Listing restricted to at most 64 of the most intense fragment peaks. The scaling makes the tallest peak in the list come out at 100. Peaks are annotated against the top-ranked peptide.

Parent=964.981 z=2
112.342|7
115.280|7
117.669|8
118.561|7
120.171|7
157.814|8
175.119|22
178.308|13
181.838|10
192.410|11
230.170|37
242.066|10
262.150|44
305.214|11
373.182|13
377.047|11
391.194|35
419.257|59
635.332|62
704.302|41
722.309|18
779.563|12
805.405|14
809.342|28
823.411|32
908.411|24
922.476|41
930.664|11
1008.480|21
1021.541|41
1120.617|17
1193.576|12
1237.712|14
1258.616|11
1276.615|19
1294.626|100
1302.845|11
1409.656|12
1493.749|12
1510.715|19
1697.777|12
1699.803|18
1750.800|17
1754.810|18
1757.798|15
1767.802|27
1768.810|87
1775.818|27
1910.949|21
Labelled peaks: 175.119 (y1 +R) | 262.150 (y2 +S) | 391.194 (y3 +E) | 722.309 (y5 +W[Oxidation]E) | 809.342 (y6 +S) | 908.411 (y7 +V) | 1193.576 (y10 +SVV) | 1294.626 (y11 +T) | 1409.656 (y12 +D) | 1510.715 (y13 +T) | 419.257 (b1 +[TMTpro]-N) | 635.332 (b3 +TD) | 823.411 (b5 +TS) | 922.476 (b6 +V) | 1021.541 (b7 +V) | 1120.617 (b8 +V) | 373.182 (y3-H2O) | 704.302 (y5-H2O) | 1276.615 (y11-H2O) | 805.405 (b5-H2O) | 305.214 (whole tag)
Proposed peptide: [TMTpro]-NTDTSVVVSW[Oxidation]EESR
Estimated confidence: likely, 75%
Precursor neutral mass: 1927.947 Da

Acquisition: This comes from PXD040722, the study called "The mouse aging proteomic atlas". The material is from Mus musculus. Sample conditions: strain: C57BL/6J; genotype: wild type; mixed in run: ages 6, 15, 24 and 30 months. enzyme=trypsin. Analysis was carried out on Orbitrap Fusion Lumos.